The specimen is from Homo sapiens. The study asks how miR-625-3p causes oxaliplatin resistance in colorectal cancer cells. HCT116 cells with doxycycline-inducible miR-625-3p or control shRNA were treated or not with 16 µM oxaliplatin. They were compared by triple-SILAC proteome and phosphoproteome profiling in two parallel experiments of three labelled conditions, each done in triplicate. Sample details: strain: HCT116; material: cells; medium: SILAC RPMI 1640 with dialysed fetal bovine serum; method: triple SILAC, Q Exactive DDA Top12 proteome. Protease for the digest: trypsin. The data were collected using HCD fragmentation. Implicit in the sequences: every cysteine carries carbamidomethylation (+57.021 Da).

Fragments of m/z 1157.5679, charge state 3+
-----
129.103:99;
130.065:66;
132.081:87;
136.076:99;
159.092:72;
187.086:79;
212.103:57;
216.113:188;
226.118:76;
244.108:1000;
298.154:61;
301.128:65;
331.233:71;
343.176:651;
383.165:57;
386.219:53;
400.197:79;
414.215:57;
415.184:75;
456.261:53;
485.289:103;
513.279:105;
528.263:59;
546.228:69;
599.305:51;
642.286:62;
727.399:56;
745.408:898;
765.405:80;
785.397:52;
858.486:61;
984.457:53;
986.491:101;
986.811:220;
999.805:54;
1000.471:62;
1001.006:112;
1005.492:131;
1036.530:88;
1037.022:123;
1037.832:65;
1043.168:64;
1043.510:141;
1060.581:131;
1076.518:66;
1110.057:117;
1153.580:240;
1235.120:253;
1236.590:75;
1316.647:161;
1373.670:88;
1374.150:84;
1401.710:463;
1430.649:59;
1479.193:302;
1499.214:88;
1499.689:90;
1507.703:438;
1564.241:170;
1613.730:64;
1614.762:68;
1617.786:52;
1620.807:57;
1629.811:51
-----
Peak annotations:
m/z 331.23: y(3)
m/z 745.41: y(7)
m/z 858.49: y(8)
m/z 1060.58: y(10)
m/z 1401.71: y(13)
m/z 765.41: y(14)++
m/z 1001.01: y(18)++
m/z 1036.53: y(19)++
m/z 1110.06: y(20)++
m/z 1153.58: y(21)++
m/z 1235.12: y(22)++
m/z 1316.65: y(23)++
m/z 1373.67: y(24)++
m/z 1479.19: y(26)++
m/z 1507.70: y(27)++
m/z 1564.24: y(28)++
m/z 244.11: b(2)
m/z 343.18: b(3)
m/z 456.26: b(4)
m/z 513.28: b(5)
m/z 129.10: y(1)-H2O
m/z 727.40: y(7)-H2O
m/z 1499.21: y(27)-NH3++
m/z 984.46: b(9)-NH3
m/z 1617.79: b(29)-H2O++
m/z 216.11: a(2)
m/z 485.29: a(5)
m/z 212.10: internal-PN
m/z 383.17: internal-GPNN
m/z 415.18: internal-PSTE
m/z 528.26: internal-PSTEL
m/z 599.31: internal-PSTELA
m/z 136.08: imm. Y
m/z 159.09: imm. W
Proposed sequence: GWVLGPNNYYSFASQQQKPEDTTIPSTELAK picked at isotope +1, probable
Mods: none
Taxon: Homo sapiens
Neutral mass: 3469.682 Da (M+1 peak)
Order taken from the database: G1-W2, P6-N7, S14-Q17, P19-D21, P25-E28, L29-K31